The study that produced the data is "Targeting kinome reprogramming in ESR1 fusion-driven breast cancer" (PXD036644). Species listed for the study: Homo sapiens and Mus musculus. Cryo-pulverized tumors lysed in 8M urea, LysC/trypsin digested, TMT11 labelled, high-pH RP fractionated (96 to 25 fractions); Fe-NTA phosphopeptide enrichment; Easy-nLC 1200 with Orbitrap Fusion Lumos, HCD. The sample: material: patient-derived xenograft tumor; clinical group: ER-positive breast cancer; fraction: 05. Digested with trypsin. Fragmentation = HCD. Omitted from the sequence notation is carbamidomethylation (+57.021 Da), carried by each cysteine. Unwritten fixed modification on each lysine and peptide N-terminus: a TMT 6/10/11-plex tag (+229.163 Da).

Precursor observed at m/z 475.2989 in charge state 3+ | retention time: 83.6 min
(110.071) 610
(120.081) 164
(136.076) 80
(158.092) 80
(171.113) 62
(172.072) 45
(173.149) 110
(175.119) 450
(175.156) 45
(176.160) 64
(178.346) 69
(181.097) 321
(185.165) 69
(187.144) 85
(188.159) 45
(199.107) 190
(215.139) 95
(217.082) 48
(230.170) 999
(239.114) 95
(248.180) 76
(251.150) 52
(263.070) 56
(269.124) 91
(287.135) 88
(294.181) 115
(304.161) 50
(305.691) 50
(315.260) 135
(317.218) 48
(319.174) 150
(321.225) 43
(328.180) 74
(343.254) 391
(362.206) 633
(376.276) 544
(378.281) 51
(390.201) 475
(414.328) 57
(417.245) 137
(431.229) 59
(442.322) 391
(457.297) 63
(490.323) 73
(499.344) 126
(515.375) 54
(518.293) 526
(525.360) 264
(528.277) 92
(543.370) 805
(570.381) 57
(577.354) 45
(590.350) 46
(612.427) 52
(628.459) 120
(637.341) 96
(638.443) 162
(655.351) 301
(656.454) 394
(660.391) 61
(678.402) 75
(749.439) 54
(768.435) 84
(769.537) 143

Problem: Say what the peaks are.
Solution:
ion	m/z
H immonium	110.071
y1-NH3	158.092
y1	175.119
internal TL-CO	187.144
internal TL	215.139
whole tag	230.170
internal HT	239.114
internal LH	251.150
y2-NH3	287.135
y2	304.161
a1	315.260
y5-H2O^2+	319.174
y5^2+	328.180
b1	343.254
a2	414.328
y3	417.245
b2	442.322
a3	515.375
y4	518.293
b3-H2O	525.360
b3	543.370
a4	628.459
y5-H2O	637.341
b4-H2O	638.443
y5	655.351
b4	656.454
y6	768.435
b5	769.537

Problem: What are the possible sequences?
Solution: LVTLLHTLER, probability 0.99

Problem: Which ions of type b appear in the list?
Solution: b1, b2, b3, b4 and b5.